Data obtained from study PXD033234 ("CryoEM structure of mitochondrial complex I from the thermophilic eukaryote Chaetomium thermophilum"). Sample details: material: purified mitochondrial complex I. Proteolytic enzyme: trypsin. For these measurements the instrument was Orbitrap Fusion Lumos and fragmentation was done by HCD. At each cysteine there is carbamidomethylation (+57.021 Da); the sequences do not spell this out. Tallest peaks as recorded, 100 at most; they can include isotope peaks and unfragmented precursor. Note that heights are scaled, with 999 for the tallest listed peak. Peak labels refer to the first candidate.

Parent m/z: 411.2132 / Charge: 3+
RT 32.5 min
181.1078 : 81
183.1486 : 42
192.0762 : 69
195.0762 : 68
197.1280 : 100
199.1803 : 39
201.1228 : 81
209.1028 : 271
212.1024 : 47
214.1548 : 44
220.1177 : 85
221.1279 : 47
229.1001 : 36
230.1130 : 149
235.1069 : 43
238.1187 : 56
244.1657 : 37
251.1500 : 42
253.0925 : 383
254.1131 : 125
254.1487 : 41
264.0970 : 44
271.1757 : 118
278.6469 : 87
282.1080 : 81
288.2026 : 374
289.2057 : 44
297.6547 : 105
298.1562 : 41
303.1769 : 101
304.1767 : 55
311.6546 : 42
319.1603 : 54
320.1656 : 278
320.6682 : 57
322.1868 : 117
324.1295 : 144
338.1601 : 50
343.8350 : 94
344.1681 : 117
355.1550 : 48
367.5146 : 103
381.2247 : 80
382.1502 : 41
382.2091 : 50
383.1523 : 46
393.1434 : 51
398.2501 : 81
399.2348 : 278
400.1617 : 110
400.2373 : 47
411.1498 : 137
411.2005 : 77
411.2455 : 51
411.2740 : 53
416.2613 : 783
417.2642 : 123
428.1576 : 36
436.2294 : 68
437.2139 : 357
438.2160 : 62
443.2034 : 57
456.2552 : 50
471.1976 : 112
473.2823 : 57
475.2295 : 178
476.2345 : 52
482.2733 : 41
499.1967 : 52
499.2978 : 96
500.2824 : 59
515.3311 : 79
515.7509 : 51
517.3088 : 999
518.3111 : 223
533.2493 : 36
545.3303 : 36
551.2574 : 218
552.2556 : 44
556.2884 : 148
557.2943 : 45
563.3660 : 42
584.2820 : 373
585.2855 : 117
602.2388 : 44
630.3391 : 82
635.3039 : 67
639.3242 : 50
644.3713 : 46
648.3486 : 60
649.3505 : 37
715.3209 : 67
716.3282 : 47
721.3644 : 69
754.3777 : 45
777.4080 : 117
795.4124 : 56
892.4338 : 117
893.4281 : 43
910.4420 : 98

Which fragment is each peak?
181.1078 AH-CO internal
209.1028 AH internal
212.1024 TQ-H2O internal
230.1130 TQ internal
253.0925 HD internal
271.1757 y2-NH3
288.2026 y2
289.2057 y2 M+1
322.1868 b3
324.1295 AHD internal
398.2501 y3-H2O
399.2348 y3-NH3
400.1617 HDF internal
400.2373 y3-NH3 M+1
416.2613 y3
417.2642 y3 M+1
437.2139 b4
438.2160 b4 M+1
471.1976 AHDF internal
499.2978 y4-H2O
500.2824 y4-NH3
517.3088 y4
518.3111 y4 M+1
551.2574 y9-NH3²⁺
556.2884 a5
557.2943 a5 M+1
584.2820 b5
585.2855 b5 M+1
630.3391 y5-H2O
648.3486 y5
649.3505 y5 M+1
715.3209 b6
716.3282 b6 M+1
777.4080 y6-H2O
795.4124 y6
892.4338 y7-H2O
910.4420 y7

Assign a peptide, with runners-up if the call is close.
{"LAHDFMTQIR": "almost certain"}

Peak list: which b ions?
b3, b4, b5 and b6.

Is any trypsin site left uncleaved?
No.

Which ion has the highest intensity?
The signal at m/z 517.3088 corresponds to y4, namely the last 4 residues (TQIR), charge 1+.

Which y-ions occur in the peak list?
y2, y3, y4, y5, y6 and y7.